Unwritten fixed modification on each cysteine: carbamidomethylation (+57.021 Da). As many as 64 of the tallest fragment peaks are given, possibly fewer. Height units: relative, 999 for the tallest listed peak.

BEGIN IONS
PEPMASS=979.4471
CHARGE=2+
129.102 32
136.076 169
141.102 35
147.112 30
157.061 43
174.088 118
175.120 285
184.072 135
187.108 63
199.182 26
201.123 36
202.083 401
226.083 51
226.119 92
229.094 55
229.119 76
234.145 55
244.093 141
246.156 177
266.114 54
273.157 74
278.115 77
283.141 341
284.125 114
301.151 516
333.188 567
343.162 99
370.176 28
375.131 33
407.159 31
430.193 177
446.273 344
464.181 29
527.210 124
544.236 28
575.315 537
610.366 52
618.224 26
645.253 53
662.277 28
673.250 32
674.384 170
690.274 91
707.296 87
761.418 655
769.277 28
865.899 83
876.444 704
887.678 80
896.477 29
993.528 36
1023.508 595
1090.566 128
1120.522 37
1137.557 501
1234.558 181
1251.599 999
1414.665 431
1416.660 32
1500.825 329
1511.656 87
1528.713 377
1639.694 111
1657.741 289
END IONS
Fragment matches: y1 +R = 175.120; y2 +A = 246.156; y3 +S = 333.188; y4 +L = 446.273; y5 +E = 575.315; y6 +V = 674.384; y7 +S = 761.418; y8 +D = 876.444; y9 +F = 1023.508; y10 +N = 1137.557; y11 +N = 1251.599; y12 +Y = 1414.665; y13 +N = 1528.713; y14 +E = 1657.741; b2 +NS = 202.083; b3 +V = 301.151; b4 +E = 430.193; b5 +N = 544.236; b6 +Y = 707.296; y10-NH3 = 1120.522; b2-H2O = 184.072; b3-H2O = 283.141; b3-NH3 = 284.125; b5-NH3 = 527.210; b6-NH3 = 690.274; a2 = 174.088; a3 = 273.157; internal SV = 187.108; internal LS = 201.123; internal EN-H2O = 226.083; internal NN = 229.094; internal VE = 229.119; internal EN = 244.093; internal NY = 278.115; internal VEN = 343.162; internal ENY = 407.159; internal NFDS = 464.181; immonium Y = 136.076
Candidate peptides:
1) NSVENYNNFDSVELSAR | almost certain, 99%
Calculated mass: 1956.8813 Da; Error: -0.9 ppm; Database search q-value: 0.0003; Measured neutral mass: 1956.880 Da; Order taken from the database: N1-S2

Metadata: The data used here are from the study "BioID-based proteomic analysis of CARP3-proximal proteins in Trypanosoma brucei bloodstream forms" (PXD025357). Biological source: Trypanosoma brucei. Conditions of this sample: material: cells; time: bloodstream form. Digestion was done with trypsin. Instrument: Q Exactive. The peak lists were processed by MaxQuant, which moves fragments of known charge to their 1+ m/z.